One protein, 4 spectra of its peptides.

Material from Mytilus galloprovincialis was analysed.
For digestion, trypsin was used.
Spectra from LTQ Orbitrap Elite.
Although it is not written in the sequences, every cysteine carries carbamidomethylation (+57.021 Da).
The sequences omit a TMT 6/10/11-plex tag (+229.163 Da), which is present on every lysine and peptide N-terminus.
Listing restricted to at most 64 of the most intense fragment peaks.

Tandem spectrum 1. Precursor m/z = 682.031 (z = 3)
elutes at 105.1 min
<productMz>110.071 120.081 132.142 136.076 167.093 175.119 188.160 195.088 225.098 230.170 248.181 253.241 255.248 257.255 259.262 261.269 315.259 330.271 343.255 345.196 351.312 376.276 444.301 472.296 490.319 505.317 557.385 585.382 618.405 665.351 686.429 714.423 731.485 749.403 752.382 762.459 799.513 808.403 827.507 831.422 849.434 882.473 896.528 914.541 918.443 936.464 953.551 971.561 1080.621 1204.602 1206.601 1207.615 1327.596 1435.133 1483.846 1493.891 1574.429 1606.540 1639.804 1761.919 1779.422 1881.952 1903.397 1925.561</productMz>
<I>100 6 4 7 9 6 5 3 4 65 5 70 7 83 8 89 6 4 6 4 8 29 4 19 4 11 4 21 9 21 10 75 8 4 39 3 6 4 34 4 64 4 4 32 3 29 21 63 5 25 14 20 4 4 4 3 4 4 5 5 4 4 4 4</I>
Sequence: LELEISGHSPSCEK
Confidence: 0.99
Close rivals: nothing close
Labelled peaks: 110.071 immonium H, 167.093 int. GH-CO, 195.088 int. GH, 225.098 int. HS, 230.170 whole tag, 315.259 a1+, 343.255 b1+, 376.276 y1+, 444.301 a2+, 472.296 b2+, 505.317 y2+, 557.385 a3+, 585.382 b3+, 665.351 y3+, 686.429 a4+, 714.423 b4+, 752.382 y4+, 799.513 a5+, 827.507 b5+, 831.422 y5-H2O+, 849.434 y5+, 896.528 b6-H2O+, 914.541 b6+, 936.464 y6+, 953.551 b7-H2O+, 971.561 b7+

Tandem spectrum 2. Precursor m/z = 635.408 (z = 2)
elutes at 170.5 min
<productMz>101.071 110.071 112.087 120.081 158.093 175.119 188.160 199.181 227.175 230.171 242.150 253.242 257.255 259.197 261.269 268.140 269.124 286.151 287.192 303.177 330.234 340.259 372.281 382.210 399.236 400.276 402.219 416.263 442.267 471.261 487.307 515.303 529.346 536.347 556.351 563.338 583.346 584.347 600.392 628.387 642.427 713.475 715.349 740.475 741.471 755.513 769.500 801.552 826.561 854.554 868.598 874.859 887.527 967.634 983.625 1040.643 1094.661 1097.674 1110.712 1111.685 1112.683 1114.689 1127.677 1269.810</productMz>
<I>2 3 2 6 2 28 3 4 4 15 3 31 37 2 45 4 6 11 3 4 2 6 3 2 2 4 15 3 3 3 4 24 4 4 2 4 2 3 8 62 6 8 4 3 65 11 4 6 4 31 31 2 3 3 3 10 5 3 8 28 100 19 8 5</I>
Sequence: GDLLLLIQR
Confidence: 0.99
Close rivals: nothing close
Labelled peaks: 101.071 immonium Q, 112.087 immonium R-NH3, 158.093 y1-NH3+, 175.119 y1+, 199.181 int. LL-CO, 227.175 int. LL, 230.171 whole tag, 242.150 int. IQ, 259.197 a1+, 286.151 y2-NH3+, 287.192 b1+, 303.177 y2+, 340.259 int. LLL, 399.236 y3-NH3+, 402.219 b2+, 416.263 y3+, 487.307 a3+, 515.303 b3+, 529.346 y4+, 600.392 a4+, 628.387 b4+, 642.427 y5+, 713.475 a5+, 741.471 b5+, 755.513 y6+, 826.561 a6+, 854.554 b6+, 868.598 y7+, 967.634 b7+, 983.625 y8+, 1269.810 parent+

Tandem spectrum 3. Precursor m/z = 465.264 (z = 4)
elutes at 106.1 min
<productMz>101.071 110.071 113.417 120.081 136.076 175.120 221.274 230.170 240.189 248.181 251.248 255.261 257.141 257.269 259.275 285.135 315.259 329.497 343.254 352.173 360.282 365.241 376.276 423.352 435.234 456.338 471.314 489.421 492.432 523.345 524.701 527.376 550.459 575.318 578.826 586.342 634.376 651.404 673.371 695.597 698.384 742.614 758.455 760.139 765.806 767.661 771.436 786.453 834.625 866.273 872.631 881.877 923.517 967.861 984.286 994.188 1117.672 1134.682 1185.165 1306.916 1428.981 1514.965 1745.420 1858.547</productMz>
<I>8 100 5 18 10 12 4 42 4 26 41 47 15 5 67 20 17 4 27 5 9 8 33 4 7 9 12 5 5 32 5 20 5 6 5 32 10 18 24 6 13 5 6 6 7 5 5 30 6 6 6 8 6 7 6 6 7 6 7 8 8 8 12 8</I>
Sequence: LQDSLHFHQFK
Confidence: 0.99
Close rivals: nothing close
Labelled peaks: 101.071 immonium Q, 110.071 immonium H, 120.081 immonium F, 230.170 whole tag, 315.259 a1+, 343.254 b1+, 376.276 y1+, 471.314 b2+, 523.345 y2+, 586.342 b3+, 634.376 y3-NH3+, 651.404 y3+, 673.371 b4+, 771.436 y4-NH3+, 786.453 b5+, 923.517 b6+

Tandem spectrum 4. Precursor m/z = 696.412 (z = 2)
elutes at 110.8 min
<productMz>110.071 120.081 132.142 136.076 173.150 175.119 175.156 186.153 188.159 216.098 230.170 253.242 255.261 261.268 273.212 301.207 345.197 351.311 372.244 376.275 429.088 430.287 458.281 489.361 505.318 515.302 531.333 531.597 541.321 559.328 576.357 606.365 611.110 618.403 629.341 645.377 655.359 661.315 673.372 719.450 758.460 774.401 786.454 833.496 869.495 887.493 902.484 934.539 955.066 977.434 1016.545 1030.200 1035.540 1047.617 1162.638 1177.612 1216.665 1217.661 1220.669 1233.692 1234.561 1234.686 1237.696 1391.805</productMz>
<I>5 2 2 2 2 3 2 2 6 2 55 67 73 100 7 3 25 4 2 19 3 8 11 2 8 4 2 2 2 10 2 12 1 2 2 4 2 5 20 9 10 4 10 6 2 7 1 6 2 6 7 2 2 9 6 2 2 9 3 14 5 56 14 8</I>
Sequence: DLTNLTEK
Confidence: 0.99
Close rivals: nothing close
Labelled peaks: 230.170 whole tag, 345.197 b1+, 376.275 y1+, 430.287 a2+, 458.281 b2+, 505.318 y2+, 531.333 a3+, 541.321 b3-H2O+, 559.328 b3+, 606.365 y3+, 645.377 a4+, 655.359 b4-H2O+, 673.372 b4+, 719.450 y4+, 758.460 a5+, 786.454 b5+, 833.496 y5+, 869.495 b6-H2O+, 934.539 y6+, 1016.545 b7+, 1047.617 y7+, 1391.805 parent+

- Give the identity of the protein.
  Spectrin beta (MGAL_10B018928, A0A8B6F9T9).